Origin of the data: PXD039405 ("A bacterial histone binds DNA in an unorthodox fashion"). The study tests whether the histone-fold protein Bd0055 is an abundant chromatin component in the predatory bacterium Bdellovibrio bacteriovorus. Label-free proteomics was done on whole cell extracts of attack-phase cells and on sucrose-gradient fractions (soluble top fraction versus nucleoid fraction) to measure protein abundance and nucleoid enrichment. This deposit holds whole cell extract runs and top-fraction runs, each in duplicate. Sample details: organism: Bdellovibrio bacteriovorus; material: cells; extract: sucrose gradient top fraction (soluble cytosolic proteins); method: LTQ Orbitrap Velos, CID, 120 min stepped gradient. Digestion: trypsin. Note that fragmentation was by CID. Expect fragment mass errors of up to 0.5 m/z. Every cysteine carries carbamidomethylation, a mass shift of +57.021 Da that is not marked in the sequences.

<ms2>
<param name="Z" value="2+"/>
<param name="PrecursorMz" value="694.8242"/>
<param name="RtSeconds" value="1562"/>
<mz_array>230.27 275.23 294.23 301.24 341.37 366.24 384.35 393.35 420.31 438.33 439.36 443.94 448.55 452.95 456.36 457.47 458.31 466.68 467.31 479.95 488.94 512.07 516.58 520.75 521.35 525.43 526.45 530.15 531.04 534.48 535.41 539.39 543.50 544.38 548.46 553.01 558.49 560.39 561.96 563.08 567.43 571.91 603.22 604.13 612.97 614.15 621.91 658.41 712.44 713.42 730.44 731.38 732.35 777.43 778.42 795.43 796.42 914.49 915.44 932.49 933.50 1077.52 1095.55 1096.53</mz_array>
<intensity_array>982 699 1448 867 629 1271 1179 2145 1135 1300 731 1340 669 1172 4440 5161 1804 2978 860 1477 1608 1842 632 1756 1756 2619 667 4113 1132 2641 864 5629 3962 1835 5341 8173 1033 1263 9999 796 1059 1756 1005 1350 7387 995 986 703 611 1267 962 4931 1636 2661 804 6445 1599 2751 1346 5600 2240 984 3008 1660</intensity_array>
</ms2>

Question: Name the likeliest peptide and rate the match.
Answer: SDALRDHHYM[Oxidation]K (99%)

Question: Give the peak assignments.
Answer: y2+ (294.23), y5++ (366.24), b9++ (548.46), y8++ (558.49), b6+ (658.41), y5+ (731.38), y5+ iso1 (732.35), b7-H2O+ (777.43), b7+ (795.43), b7+ iso1 (796.42), b8-H2O+ (914.49), b8+ (932.49), b8+ iso1 (933.50), b9-H2O+ (1077.52), b9+ (1095.55), b9+ iso1 (1096.53)